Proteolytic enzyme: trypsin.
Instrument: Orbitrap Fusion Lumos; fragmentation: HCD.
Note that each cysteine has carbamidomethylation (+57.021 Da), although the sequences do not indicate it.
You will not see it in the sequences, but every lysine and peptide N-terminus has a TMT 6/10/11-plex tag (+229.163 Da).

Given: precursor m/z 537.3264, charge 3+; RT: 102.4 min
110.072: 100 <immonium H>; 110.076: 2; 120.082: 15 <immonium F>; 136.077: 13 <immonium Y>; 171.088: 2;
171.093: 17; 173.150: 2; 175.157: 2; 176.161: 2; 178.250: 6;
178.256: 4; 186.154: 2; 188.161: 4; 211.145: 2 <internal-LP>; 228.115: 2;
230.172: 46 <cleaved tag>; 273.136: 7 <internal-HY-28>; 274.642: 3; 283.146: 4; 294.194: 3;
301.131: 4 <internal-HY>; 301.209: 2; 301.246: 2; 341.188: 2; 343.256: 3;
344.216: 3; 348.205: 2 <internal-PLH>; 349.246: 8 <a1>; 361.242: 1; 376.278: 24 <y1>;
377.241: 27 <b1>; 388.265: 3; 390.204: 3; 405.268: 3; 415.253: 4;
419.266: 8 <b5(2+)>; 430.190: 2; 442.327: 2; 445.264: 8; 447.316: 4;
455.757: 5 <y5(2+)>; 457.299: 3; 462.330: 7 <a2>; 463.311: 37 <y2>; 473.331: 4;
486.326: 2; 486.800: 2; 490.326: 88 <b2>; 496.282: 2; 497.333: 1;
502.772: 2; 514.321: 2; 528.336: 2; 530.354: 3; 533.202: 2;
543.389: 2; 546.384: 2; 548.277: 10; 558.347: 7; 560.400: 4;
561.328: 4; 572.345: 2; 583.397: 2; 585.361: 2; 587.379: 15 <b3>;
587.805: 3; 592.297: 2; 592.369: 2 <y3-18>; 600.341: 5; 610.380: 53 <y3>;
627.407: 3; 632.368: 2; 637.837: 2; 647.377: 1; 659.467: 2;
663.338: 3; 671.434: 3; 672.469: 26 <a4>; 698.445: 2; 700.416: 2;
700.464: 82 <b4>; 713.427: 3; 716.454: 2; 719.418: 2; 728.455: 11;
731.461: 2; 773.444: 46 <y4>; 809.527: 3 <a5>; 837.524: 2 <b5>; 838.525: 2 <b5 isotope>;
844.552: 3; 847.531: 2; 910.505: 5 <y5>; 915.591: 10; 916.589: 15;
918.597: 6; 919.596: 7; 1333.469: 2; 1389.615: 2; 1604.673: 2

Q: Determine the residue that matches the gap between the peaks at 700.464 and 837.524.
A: It works out to 137.060, which fits histidine (H) (residue mass 137.059).

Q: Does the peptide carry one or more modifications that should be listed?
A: Nope.

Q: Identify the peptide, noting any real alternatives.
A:
* FLPLHYFSK	high

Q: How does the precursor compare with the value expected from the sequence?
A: Error +8.7 ppm vs. calculated m/z 537.3217.

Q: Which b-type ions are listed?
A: b1, b2, b3, b4 and b5.